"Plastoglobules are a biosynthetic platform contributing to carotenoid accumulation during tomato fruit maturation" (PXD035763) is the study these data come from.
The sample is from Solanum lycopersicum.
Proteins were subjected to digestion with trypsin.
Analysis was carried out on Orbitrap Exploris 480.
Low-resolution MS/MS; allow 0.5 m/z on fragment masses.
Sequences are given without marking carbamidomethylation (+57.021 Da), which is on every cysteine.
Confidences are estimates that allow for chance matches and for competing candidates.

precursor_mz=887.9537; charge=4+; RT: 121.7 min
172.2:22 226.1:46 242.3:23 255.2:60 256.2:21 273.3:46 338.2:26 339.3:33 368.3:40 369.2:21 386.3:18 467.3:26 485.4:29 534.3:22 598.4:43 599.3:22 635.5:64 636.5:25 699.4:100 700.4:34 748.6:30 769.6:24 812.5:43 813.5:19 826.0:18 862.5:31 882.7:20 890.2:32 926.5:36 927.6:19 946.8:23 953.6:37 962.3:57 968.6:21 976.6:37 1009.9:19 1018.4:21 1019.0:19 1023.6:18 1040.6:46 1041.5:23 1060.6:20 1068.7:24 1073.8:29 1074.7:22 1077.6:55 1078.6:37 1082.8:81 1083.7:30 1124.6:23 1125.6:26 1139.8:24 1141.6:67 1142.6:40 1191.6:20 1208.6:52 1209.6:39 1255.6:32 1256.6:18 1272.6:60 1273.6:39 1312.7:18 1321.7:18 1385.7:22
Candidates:
1. NGTIIDLGHFGKDVETPQLQIMTNNLTLM(ox)YR (confidence 0.65)
2. NGTIIDLGHFGKEVDTPQLQIMTNNLTLM(ox)YR (confidence 0.35)
Assignments under the best match: 338.2 y2, 485.4 y3, 598.4 y4, 699.4 y5, 812.5 y6, 926.5 y7, 1040.6 y8, 1141.6 y9, 1272.6 y10, 1385.7 y11, 172.2 b2, 273.3 b3, 386.3 b4, 1068.7 b10, 1125.6 b11, 962.3 b18++, 1018.4 b19++, 1082.8 b20++, 467.3 y3-H2O, 1023.6 y8-NH3, 1124.6 y9-NH3, 255.2 b3-H2O, 368.3 b4-H2O, 1073.8 b20-H2O++, 599.3 y4 isotope, 700.4 y5 isotope, 813.5 y6 isotope, 927.6 y7 isotope, 1142.6 y9 isotope, 1273.6 y10 isotope